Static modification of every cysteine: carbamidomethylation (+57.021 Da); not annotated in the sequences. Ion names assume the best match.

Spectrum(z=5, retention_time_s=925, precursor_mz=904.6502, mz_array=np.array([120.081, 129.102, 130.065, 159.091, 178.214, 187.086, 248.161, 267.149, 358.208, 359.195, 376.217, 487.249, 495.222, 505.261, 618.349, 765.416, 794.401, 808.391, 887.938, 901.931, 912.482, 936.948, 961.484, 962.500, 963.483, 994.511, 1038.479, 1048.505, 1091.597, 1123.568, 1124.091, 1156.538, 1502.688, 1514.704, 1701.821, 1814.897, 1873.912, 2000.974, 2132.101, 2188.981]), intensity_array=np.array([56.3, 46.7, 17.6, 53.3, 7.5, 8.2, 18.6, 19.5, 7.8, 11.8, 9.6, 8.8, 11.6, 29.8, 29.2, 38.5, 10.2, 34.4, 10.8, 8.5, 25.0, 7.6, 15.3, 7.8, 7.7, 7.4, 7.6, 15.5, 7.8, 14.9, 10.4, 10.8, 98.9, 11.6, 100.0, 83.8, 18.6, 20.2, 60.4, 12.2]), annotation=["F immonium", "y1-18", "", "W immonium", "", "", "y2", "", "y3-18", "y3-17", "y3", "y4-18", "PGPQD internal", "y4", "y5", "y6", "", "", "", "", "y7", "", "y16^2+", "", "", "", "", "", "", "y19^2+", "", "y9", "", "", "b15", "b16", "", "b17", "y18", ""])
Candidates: {"AKPGPQDTVERPFYDLWASDNPLDRPLVGQDEFFLEQTK": 0.90}
Mods: none | Calculated mass: 4518.2132 Da | Mass error: +0.3 ppm | Matched intensity: 66% | Backbone bonds with an ion: 13 of 38 | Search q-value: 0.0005 | Precursor neutral mass: 4518.215 Da | Order taken from the database: A1-D15, A18-D20, P22-L23, D24-Q30, D31-E32, T38-K39

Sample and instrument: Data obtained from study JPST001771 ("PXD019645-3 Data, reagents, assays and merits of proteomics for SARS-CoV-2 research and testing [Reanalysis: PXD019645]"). Cell lysates digested, peptides fractionated into many fractions (possibly stable isotope labelled), analysed by LC-MS/MS on an Orbitrap Fusion Lumos; reanalysed with MaxQuant. The sample: material: cells. Digest: trypsin. Run on Orbitrap Fusion Lumos.